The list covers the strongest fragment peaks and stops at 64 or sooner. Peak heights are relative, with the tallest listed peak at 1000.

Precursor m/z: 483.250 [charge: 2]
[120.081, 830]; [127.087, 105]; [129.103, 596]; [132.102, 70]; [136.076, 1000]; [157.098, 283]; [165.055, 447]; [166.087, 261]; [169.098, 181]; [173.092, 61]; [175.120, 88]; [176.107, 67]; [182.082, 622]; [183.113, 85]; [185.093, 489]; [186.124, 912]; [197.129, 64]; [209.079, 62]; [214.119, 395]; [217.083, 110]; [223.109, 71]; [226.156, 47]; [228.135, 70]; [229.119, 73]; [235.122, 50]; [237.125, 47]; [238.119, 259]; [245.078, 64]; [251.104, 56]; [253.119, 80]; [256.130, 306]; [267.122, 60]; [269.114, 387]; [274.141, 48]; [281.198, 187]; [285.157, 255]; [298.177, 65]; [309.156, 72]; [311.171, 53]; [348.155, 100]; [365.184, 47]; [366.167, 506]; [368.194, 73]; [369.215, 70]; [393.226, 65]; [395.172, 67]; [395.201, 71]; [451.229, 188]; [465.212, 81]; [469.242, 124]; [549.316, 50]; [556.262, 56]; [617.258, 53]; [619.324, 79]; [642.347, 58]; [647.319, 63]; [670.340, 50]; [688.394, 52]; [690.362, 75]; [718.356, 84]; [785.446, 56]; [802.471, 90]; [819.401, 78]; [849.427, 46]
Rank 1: NVATTLPSY, high
Modifications: none
Calculated monoisotopic mass: 964.4866 Da
Bond coverage: 5 of 8
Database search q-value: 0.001
Organism: Homo sapiens
Observed mass: 964.485 Da
Residues whose order the peaks leave open: N1-V2, T4-L6
Assignments: y1 at 182.08; y2 at 269.11; y3 at 366.17; b2 at 214.12; b3 at 285.16; y2-H2O at 251.10; y3-H2O at 348.16; b4-H2O at 368.19; b5-H2O at 469.24; a2 at 186.12; int(ATT-H2O) at 256.13; int(ATT) at 274.14; int(LPS) at 298.18; imm(Y) at 136.08

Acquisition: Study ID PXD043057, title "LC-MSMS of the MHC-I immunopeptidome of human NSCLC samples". Organism: Homo sapiens. The experiment did not involve protease digestion of the sample. Measurements were performed with orbitrap as the instrument.